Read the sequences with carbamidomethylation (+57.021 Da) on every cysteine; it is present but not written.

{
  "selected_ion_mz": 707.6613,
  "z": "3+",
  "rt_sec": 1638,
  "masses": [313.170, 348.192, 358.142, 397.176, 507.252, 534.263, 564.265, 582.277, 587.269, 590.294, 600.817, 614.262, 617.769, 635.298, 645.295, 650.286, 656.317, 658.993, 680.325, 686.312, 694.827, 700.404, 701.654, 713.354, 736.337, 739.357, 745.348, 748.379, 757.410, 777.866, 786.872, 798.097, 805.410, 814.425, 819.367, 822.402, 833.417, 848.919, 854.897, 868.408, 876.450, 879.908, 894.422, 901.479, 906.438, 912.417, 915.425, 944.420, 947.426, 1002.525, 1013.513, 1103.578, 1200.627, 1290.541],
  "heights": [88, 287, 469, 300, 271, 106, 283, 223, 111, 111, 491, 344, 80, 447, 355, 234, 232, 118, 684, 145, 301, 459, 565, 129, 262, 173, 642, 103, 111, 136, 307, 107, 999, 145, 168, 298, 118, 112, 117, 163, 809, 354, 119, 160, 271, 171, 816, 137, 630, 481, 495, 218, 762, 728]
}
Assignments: {"y4": 348.19, "b4-NH3": 397.18, "y11²⁺": 507.25, "y6": 564.27, "b6-H2O": 614.26, "y7": 635.30, "y13²⁺": 645.30, "y14-NH3²⁺": 686.31, "y14²⁺": 694.83, "precursor-H2O³⁺": 701.65, "y15-CH4SO²⁺": 713.35, "y15-H2O²⁺": 736.34, "y15²⁺": 745.35, "y8": 748.38, "y9": 805.41, "y10": 876.45, "y19-CH4SO²⁺": 915.43, "b19²⁺": 944.42, "y19²⁺": 947.43, "y11": 1013.51}
Ranked matches:
1. QVADAM[Oxidation]TVEM[Oxidation]HAGLASEGGSK - 99%
Modifications: oxidation on M6 and oxidation on M10; Calculated mass: 2119.9514 Da; Precursor mass error: +5.0 ppm; Backbone bonds with an ion: 12 of 20; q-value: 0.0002; Neutral mass: 2119.962 Da; Residues the ladder does not order: Q1-V2, A3-M6, E9-M10, S16-E17, S20-K21

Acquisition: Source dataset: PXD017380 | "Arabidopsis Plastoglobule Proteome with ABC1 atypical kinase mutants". Sample from Arabidopsis thaliana. Sample conditions: strain: Col-0; time: 2.5 weeks growth; medium: soil, 16 hour photoperiod. Peptides were produced with trypsin as the protease. MS used: Q Exactive.